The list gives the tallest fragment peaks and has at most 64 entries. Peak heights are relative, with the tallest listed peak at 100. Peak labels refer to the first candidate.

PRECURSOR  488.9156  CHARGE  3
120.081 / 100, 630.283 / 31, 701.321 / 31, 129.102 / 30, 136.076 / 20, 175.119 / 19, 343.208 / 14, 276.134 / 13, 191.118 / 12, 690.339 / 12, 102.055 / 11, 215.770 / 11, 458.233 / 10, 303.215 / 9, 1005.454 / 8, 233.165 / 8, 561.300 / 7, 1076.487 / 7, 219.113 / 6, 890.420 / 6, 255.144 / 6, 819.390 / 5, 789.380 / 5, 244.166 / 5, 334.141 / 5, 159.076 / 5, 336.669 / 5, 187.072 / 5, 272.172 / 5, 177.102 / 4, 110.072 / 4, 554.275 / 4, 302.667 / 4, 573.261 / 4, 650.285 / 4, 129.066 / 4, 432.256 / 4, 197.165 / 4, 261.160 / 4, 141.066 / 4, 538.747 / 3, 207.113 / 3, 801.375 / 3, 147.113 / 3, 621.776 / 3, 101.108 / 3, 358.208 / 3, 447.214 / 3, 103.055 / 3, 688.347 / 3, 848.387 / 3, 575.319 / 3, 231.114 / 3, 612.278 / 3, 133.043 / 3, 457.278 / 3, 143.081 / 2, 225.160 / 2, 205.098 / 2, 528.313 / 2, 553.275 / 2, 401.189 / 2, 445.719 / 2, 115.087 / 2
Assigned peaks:
y(1)+ +R 175.12
y(2)+ +K 303.22
y(3)+ +E 432.26
y(4)+ +E 561.30
y(5)+ +E 690.34
y(6)+ +E 819.39
y(7)+ +A 890.42
y(7)++ 445.72
y(8)+ +D 1005.45
y(9)+ +A 1076.49
y(9)++ 538.75
y(10)++ +F 612.28
b(5)+ 575.32
y(5)-H2O++ 336.67
y(6)-H2O+ 801.38
y(6)-H2O++ 401.19
b(2)-NH3+ 225.16
b(10)-NH3++ 573.26
a(1)+ 101.11
int AD-CO 159.08
int AD 187.07
int FA-CO 191.12
int FA 219.11
int LF-CO 233.17
int LF 261.16
int FAD 334.14
Imm-E 102.06
Imm-F 120.08
Top candidate: KLFADAEEEEKR
Posterior probability: 99%
Modified residues: none; Share of listed intensity explained: 51%; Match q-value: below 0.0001; Protein match: Vesicle-fusing ATPase (EmuJ_000338600, A0A068XVN1); Organism: Echinococcus multilocularis

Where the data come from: Sample species: Echinococcus multilocularis. Vesicle tissue lysed in 8 M urea, reduced, alkylated, short SDS-PAGE, lane cut into five slices, in-gel trypsin digestion; nanoLC C18 40-min gradient on Q Exactive, data-dependent top-10 label-free acquisition. Sample details: material: metacestode vesicle tissue; method: nanoLC C18, Q Exactive, data-dependent label-free. Digestion enzyme: trypsin. Fragmentation | HCD.